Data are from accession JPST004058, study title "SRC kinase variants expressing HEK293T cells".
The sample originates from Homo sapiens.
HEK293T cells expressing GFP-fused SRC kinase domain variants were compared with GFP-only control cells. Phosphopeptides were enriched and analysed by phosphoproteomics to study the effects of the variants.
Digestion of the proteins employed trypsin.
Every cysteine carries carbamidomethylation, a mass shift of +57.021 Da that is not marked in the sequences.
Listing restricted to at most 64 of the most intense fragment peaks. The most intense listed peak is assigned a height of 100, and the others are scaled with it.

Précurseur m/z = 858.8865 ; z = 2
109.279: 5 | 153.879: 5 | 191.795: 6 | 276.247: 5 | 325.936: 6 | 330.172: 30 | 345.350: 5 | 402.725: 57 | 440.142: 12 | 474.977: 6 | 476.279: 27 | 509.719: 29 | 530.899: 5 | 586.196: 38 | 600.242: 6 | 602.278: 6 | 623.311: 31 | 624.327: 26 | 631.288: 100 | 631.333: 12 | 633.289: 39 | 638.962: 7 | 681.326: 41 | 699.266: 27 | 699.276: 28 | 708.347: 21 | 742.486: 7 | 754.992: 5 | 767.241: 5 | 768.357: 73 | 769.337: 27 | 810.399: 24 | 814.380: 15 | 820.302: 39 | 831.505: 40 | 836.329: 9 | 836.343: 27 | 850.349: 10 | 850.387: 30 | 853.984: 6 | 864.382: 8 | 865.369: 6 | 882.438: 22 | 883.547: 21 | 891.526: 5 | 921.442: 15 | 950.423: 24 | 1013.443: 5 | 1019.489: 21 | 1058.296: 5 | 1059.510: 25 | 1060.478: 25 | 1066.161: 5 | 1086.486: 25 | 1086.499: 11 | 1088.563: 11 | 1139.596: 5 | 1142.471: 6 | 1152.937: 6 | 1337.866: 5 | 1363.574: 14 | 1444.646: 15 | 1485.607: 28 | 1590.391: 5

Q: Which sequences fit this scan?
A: {"Y(+79.97)LDNIHLHPEEEK": 0.99}

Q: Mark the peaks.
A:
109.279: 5 ? | 153.879: 5 ? | 191.795: 6 ? | 276.247: 5 ? | 325.936: 6 ? | 330.172: 30 ? | 345.350: 5 ? | 402.725: 57 ? | 440.142: 12 ? | 474.977: 6 ? | 476.279: 27 ? | 509.719: 29 ? | 530.899: 5 ? | 586.196: 38 b4 | 600.242: 6 ? | 602.278: 6 ? | 623.311: 31 y10^2+ | 624.327: 26 ? | 631.288: 100 y5 | 631.333: 12 ? | 633.289: 39 ? | 638.962: 7 ? | 681.326: 41 ? | 699.266: 27 ? | 699.276: 28 b5 | 708.347: 21 ? | 742.486: 7 ? | 754.992: 5 ? | 767.241: 5 ? | 768.357: 73 y6 | 769.337: 27 ? | 810.399: 24 ? | 814.380: 15 ? | 820.302: 39 ? | 831.505: 40 ? | 836.329: 9 b6 | 836.343: 27 ? | 850.349: 10 ? | 850.387: 30 precursor-NH3^2+ | 853.984: 6 ? | 864.382: 8 ? | 865.369: 6 ? | 882.438: 22 ? | 883.547: 21 ? | 891.526: 5 ? | 921.442: 15 ? | 950.423: 24 ? | 1013.443: 5 ? | 1019.489: 21 ? | 1058.296: 5 ? | 1059.510: 25 ? | 1060.478: 25 ? | 1066.161: 5 ? | 1086.486: 25 b8 | 1086.499: 11 ? | 1088.563: 11 ? | 1139.596: 5 ? | 1142.471: 6 ? | 1152.937: 6 ? | 1337.866: 5 ? | 1363.574: 14 ? | 1444.646: 15 ? | 1485.607: 28 ? | 1590.391: 5 ?

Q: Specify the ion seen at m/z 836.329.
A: The peak at m/z 836.329 is b6: the first 6 residues (YLDNIH), charge 1+.

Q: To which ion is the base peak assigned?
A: Ion: y5. m/z: 631.288. Corresponds to the last 5 residues (PEEEK), charge 1+.

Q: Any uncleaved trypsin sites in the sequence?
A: It has none.

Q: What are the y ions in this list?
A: y5, y6 and y10.